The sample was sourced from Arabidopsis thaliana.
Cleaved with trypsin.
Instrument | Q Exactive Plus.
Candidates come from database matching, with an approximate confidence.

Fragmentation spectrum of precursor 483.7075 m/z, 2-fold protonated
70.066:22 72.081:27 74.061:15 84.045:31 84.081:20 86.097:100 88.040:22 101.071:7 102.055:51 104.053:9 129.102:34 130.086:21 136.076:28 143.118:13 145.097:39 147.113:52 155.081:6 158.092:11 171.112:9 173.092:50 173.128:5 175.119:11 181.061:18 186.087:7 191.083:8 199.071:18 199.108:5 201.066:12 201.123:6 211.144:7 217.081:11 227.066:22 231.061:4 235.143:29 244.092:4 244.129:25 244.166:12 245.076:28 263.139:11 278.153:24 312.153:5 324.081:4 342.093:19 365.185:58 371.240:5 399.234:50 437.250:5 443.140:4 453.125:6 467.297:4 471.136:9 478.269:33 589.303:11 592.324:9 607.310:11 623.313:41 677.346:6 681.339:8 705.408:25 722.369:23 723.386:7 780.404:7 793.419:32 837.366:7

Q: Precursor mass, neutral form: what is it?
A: 965.400 Da, the result of (m/z minus 1.00728) times 2.

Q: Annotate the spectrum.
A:
84.045 → Imm-E-H2O
84.081 → Imm-K-NH3
86.097 → Imm-L/I
88.040 → Imm-D
102.055 → a1+
104.053 → Imm-M
129.102 → y1-H2O+
130.086 → y1-NH3+
147.113 → y1+
217.081 → a2+
227.066 → b2-H2O+
245.076 → b2+
278.153 → y2+
342.093 → b3-H2O+
365.185 → y3+
471.136 → b4-H2O+
478.269 → y4+
589.303 → y5-H2O+
607.310 → y5+
837.366 → y7+

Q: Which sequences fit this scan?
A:
- EDDELSMK (confidence 99%)
Likely co-fragmented peptide: TAAVGEVYR, charge 2, m/z 483.26; its peaks: b2+ 173.092, y1+ 175.119, b3+ 244.129, y3+ 437.250, y5+ 623.313, y7+ 793.419